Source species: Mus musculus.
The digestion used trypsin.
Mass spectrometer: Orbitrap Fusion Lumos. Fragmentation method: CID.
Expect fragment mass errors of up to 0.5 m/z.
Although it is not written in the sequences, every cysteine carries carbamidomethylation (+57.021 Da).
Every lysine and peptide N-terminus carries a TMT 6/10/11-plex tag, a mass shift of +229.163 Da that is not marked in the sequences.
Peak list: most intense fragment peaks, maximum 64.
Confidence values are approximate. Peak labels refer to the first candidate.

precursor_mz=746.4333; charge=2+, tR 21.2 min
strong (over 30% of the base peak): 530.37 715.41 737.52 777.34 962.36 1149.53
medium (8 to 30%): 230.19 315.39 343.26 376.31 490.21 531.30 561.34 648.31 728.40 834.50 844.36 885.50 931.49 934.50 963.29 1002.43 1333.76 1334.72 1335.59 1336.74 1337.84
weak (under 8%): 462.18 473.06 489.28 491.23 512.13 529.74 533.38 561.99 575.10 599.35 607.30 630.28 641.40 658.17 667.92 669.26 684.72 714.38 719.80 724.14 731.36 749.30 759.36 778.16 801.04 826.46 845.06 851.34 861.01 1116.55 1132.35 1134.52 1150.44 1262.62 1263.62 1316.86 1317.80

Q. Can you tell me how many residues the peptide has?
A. 10 residues.

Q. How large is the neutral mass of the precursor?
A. Subtract 1.00728 from the m/z and multiply the result by 2: 1490.852 Da.

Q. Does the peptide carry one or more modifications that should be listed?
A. None.

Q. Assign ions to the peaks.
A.
  376.31 y(1)
  530.37 y(3)
  658.17 y(4)
  715.41 y(5)
  844.36 y(6)
  931.49 y(7)
  1002.43 y(8)
  1149.53 y(9)
  343.26 b(1)
  490.21 b(2)
  561.34 b(3)
  648.31 b(4)
  777.34 b(5)
  834.50 b(6)
  962.36 b(7)
  1116.55 b(9)
  641.40 y(4)-NH3
  826.46 y(6)-H2O
  630.28 b(4)-H2O
  759.36 b(5)-H2O
  315.39 a(1)
  462.18 a(2)
  533.38 a(3)
  749.30 a(5)
  934.50 a(7)
  737.52 precursor-H2O^2
  491.23 b(2) 13C
  531.30 y(3) 13C
  778.16 b(5) 13C
  963.29 b(7) 13C
  1150.44 y(9) 13C

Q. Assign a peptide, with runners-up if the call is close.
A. LFASEGQPGK (confident)

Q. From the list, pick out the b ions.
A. b1, b2, b3, b4, b5, b6, b7 and b9.

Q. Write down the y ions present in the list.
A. y1, y3, y4, y5, y6, y7, y8 and y9.

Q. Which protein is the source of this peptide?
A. Ester hydrolase C11orf54 homolog (Q91V76), residues 160 to 169 (not unique: other genes encoding it, 1).

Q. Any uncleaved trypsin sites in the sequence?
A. It has none.